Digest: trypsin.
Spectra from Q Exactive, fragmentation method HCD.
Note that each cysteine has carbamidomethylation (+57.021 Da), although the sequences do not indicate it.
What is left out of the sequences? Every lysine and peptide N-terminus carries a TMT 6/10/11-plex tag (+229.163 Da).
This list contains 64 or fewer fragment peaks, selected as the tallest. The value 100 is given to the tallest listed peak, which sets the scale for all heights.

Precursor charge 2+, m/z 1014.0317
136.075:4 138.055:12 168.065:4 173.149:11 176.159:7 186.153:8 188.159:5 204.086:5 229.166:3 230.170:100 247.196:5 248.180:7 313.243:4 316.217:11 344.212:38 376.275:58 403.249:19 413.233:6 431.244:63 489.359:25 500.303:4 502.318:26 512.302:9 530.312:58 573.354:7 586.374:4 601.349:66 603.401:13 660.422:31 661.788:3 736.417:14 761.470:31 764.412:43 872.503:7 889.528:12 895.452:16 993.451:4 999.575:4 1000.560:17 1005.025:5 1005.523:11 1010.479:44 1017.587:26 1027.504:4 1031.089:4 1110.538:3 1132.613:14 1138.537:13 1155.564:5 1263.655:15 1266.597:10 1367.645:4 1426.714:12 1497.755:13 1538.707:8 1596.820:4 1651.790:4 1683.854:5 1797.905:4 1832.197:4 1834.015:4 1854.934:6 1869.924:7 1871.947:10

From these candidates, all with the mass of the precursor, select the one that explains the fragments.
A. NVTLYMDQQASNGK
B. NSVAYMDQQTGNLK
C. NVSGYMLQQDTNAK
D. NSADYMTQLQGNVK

B (NSVAYMDQQTGNLK).

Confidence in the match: almost certain, 99%
Annotated peaks:
mz,ion
136.075,Y immonium
230.170,tag ion
316.217,a1
344.212,b1
376.275,y1
403.249,a2
413.233,b2-H2O
431.244,b2
489.359,y2
502.318,a3
512.302,b3-H2O
530.312,b3
573.354,a4
586.374,y3-NH3
601.349,b4
603.401,y3
660.422,y4
736.417,a5
761.470,y5
764.412,b5
872.503,y6-NH3
889.528,y6
895.452,b6
993.451,b7-NH3
999.575,y7-H2O
1000.560,y7-NH3
1005.025,precursor-H2O++
1005.523,precursor-NH3++
1010.479,b7
1017.587,y7
1110.538,a8
1132.613,y8
1138.537,b8
1263.655,y9
1266.597,b9
1367.645,b10
1426.714,y10
1497.755,y11
1538.707,b12
1596.820,y12
1651.790,b13
1683.854,y13